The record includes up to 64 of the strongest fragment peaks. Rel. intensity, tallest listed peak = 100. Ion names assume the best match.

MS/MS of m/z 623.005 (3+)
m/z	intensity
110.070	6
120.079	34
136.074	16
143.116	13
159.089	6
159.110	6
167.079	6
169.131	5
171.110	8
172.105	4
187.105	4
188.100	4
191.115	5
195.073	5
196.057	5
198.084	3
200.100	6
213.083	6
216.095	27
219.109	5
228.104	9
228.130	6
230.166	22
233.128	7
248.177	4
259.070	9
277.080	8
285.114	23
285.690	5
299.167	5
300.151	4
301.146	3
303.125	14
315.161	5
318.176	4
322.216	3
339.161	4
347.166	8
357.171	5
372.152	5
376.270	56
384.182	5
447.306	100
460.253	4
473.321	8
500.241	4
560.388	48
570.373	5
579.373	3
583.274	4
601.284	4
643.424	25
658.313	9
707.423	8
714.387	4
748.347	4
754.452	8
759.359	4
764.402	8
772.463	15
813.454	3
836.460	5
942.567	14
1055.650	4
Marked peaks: 376.270: y1; 447.306: y2; 560.388: y3; 707.423: y4; 836.460: y5; 216.095: b2; 303.125: b3; 601.284: b6; 748.347: b7; 643.424: y4-CH4SO; 772.463: y5-CH4SO; 942.567: y7-CH4SO; 1055.650: y8-CH4SO; 198.084: b2-H2O; 285.114: b3-H2O; 384.182: b4-H2O; 583.274: b6-H2O; 188.100: a2; 143.116: int(LG-CO); 159.110: int(SV-CO); 171.110: int(LG); 172.105: int(QA-CO); 187.105: int(SV); 191.115: int(AF-CO); 200.100: int(QA); 219.109: int(AF); 228.130: int(VQ); 259.070: int(EM[Oxidation]-H2O); 277.080: int(EM[Oxidation]); 299.167: int(VQA); 300.151: int(GLE); 301.146: int(NSV); 315.161: int(SVQ); 318.176: int(FLG); 347.166: int(QAF); 120.079: immonium F; 230.166: whole tag
Rank 1: TNSVQAFLGLEM[Oxidation]LAK[TMT6plex]
Estimated confidence: confident
PTMs: oxidation on M12 and a TMT 6/10/11-plex tag on K15
Formula: C80[13C]4H140N19[15N]O25S
Intensity explained: 77%
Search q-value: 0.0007
Protein: Synaptojanin-1 (Synj1, Q8CHC4)
Residues: 390-404
Organism: Mus musculus
Precursor neutral mass: 1865.993 Da

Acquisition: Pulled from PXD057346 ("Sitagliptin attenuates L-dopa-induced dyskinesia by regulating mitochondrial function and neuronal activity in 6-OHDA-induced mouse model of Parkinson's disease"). Sample organism: Mus musculus. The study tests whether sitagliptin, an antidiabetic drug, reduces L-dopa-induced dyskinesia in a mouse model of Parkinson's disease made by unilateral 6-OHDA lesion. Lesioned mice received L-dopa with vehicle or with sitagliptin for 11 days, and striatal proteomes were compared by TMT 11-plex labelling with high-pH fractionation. Experimental condition: run type: fraction series; material: striatum; mixed conditions: vehicle + L-dopa and sitagliptin + L-dopa; fraction: fraction 07. Proteolysis was carried out with trypsin. MS instrument: Orbitrap Exploris 240 | fragmentation: HCD.